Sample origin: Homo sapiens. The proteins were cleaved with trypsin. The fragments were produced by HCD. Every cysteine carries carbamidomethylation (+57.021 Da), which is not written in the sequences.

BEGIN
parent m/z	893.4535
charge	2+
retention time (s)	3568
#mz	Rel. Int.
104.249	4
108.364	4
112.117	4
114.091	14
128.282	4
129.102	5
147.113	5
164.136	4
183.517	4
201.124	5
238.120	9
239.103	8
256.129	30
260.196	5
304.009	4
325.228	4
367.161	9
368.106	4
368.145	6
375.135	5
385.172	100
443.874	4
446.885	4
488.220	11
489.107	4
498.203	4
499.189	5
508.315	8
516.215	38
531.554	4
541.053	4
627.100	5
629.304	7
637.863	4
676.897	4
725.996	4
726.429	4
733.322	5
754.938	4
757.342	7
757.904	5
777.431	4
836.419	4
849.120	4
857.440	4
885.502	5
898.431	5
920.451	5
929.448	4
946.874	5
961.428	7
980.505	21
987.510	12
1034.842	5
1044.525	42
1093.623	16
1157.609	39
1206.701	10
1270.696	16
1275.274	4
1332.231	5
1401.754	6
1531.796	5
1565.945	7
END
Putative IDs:
  (ac)-VNEMIIGGGMAYTFLK, near certain, 99%
Mods: acetylation on the N-terminus
Elemental formula: C81H128N18O23S2
Matched intensity: 63%
Backbone bonds with an ion: 9 of 15
From protein: Phosphoglycerate kinase 2 (PGK2, P07205)
Species: Homo sapiens
Residues the ladder does not order: V1-N2, G8-Y12, T13-F14
Annotated peaks: a1 = 114.09; y1-H2O = 129.10; y1 = 147.11; b2-H2O = 238.12; b2-NH3 = 239.10; b2 = 256.13; y2 = 260.20; b3-H2O = 367.16; b3-NH3 = 368.15; internal-NEM = 375.14; b3 = 385.17; a4 = 488.22; b4-H2O = 498.20; b4-NH3 = 499.19; y4 = 508.32; b4 = 516.22; b5 = 629.30; y9 = 987.51; y10 = 1044.53; y11 = 1157.61; y12 = 1270.70; y13 = 1401.75